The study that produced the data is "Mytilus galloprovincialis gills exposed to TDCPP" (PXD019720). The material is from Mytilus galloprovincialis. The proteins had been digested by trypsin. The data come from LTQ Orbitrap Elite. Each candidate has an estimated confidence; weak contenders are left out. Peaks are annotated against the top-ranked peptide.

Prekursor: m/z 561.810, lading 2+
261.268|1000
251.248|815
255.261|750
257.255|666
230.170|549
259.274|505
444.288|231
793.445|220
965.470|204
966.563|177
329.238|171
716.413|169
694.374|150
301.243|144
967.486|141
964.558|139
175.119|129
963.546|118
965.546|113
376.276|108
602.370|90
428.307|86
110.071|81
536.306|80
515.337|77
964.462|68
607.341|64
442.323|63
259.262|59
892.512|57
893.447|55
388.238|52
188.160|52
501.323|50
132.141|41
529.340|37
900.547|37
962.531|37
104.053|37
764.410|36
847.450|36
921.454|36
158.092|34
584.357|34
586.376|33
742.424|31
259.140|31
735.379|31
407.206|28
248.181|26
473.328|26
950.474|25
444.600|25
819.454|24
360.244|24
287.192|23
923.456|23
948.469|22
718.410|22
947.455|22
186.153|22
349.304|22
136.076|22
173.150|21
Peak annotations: 175.119 [y1], 407.206 [y3], 735.379 [y6], 287.192 [b1], 388.238 [b2], 501.323 [b3], 602.370 [b4], 716.413 [b5], 847.450 [b6], 158.092 [y1-NH3], 259.140 [y2-NH3], 584.357 [b4-H2O], 360.244 [a2], 473.328 [a3], 819.454 [a6], 104.053 [immonium M], 230.170 [intact tag]
Candidate sequences:
#1 [+229.1629]-GTLTNMTR (90%)
Chemical formula: C43[13C]4H84N13[15N]O15S | Calculated monoisotopic mass: 1121.6066 Da | Bond coverage: 7 of 7 | Measured neutral mass: 1121.605 Da | Order not fixed by the main ion series: none